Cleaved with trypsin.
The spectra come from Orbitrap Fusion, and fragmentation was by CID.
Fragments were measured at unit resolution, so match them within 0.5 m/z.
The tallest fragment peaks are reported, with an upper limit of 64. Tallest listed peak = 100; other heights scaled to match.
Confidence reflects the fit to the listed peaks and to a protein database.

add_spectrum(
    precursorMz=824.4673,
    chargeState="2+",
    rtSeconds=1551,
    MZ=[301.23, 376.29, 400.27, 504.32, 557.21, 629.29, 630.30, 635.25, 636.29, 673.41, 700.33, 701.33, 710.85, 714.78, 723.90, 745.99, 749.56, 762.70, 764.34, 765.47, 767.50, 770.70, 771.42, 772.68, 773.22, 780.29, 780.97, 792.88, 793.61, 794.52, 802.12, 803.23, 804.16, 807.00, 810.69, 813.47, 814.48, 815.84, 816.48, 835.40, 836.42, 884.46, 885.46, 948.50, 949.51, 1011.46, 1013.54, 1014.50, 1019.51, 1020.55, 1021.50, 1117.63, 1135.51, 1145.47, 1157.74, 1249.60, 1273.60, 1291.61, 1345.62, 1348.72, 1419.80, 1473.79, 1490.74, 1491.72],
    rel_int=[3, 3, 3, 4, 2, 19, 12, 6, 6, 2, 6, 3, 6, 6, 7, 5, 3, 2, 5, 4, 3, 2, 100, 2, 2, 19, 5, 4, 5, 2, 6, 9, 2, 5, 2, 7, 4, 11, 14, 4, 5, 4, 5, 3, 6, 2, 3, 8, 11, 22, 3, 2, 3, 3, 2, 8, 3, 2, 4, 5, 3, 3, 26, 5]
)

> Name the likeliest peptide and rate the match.
[TMT6plex]-AVNDAIAEMQK[TMT6plex], firm

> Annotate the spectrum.
301.23 is b1; 376.29 is y1; 400.27 is b2; 504.32 is y2; 629.29 is b4; 635.25 is y3; 700.33 is b5; 701.33 is b5 isotope; 764.34 is y4; 813.47 is b6; 814.48 is b6 isotope; 835.40 is y5; 884.46 is b7; 948.50 is y6; 1013.54 is b8; 1019.51 is y7

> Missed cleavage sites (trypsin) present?
No missed cleavages.